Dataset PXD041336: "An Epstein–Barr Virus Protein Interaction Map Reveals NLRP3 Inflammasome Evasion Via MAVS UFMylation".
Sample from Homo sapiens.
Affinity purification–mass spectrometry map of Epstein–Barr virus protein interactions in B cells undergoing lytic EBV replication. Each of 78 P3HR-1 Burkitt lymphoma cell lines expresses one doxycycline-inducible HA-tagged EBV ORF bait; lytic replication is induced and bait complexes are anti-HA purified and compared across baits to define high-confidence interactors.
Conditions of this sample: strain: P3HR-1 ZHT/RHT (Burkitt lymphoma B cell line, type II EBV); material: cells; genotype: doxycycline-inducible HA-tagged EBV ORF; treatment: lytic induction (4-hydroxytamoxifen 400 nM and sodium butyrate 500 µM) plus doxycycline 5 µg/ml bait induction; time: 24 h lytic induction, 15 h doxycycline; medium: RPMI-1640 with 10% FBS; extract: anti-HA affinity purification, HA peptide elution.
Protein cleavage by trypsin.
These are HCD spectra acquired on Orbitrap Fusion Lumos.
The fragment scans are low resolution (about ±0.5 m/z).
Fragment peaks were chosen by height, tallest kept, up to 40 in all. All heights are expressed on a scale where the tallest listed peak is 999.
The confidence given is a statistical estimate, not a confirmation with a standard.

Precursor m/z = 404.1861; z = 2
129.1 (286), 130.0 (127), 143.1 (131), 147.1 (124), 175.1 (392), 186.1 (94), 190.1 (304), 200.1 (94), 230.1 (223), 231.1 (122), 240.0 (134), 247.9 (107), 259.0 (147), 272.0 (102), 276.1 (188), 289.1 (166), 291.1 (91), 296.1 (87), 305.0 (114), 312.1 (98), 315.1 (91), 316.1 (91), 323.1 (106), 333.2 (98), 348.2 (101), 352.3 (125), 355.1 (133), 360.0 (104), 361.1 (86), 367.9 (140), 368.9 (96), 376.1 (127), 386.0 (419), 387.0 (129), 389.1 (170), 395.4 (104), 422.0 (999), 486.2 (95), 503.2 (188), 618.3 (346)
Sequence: QAADQM[+15.9949]K (prob. 0.70) or other (prob. 0.30)
Observed mass: 806.358 Da
Interpreted peaks:
147.1,y1
200.1,b2
367.9,b4-H2O
386.0,b4
387.0,b4 isotope
422.0,y3